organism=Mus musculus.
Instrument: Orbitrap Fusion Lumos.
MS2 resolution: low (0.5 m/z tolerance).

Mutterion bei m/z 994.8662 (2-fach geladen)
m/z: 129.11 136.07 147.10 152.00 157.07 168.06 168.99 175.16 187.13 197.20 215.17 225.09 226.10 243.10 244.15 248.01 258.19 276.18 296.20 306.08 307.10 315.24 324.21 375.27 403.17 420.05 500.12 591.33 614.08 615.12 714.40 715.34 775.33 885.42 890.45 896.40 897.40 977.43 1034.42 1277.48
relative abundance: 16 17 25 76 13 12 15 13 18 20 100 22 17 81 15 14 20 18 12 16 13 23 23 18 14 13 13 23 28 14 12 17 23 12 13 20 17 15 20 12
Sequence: ELVSS[Phospho]SSSGSDS[Phospho]DSEVEK
Match confidence: 25%
Runners-up: ELVS[Phospho]SSSSGSDS[Phospho]DSEVEK 25%; ELVSS[Phospho]SSSGS[Phospho]DSDSEVEK 10%; ELVS[Phospho]SSSSGS[Phospho]DSDSEVEK 5%; none of these 35%
Too few site-determining ions to place the modification firmly.
Labelled peaks, taking the likeliest candidate: 147.10 [y1], 276.18 [y2], 375.27 [y3], 591.33 [y5], 243.10 [b2], 129.11 [y1-H2O], 258.19 [y2-H2O], 775.33 [y7-H3PO4], 890.45 [y8-H3PO4], 977.43 [y9-H3PO4], 1034.42 [y10-H3PO4], 225.09 [b2-H2O], 324.21 [b3-H2O], 896.40 [b9-H2O], 215.17 [a2]